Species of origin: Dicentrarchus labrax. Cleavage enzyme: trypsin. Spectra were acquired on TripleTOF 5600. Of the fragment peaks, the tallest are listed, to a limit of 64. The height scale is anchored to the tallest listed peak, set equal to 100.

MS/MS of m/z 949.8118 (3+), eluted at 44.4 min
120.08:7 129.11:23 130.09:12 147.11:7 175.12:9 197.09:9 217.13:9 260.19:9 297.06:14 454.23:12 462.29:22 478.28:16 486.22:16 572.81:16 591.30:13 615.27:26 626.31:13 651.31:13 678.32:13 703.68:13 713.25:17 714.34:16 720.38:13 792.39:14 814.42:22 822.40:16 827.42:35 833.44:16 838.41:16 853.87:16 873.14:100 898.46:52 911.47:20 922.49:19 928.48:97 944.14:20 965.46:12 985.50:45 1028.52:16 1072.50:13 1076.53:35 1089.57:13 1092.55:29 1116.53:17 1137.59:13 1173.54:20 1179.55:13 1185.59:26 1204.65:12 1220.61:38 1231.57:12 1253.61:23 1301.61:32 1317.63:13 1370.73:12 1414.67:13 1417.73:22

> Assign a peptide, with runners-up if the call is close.
DDLRDVLASMGQLNVKNEELEAM[Oxidation]IK
Estimated confidence: very high

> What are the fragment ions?
147.11 y1 | 260.19 y2 | 615.27 b5 | 651.31 b12^2 | 714.34 b6 | 720.38 y6 | 814.42 b15^2 | 827.42 b7 | 898.46 b8 | 944.14 p-NH3^3 | 985.50 b9 | 1028.52 y9-CH4SO | 1116.53 b10 | 1173.54 b11 | 1185.59 b21^2 | 1220.61 y10 | 1301.61 b12 | 1414.67 b13

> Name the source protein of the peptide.
Myosin light chain, phosphorylatable, fast skeletal muscle a (A0A8C4ETU2), residues 72 to 96 (shared; other genes: 1).

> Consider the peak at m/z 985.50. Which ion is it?
The peak at m/z 985.50 comes from b9, that is, the first 9 residues (DDLRDVLAS), charge 1+.

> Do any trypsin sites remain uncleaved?
It contains 2, located after R4 and K16.

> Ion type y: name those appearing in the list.
y1, y2, y6 and y10.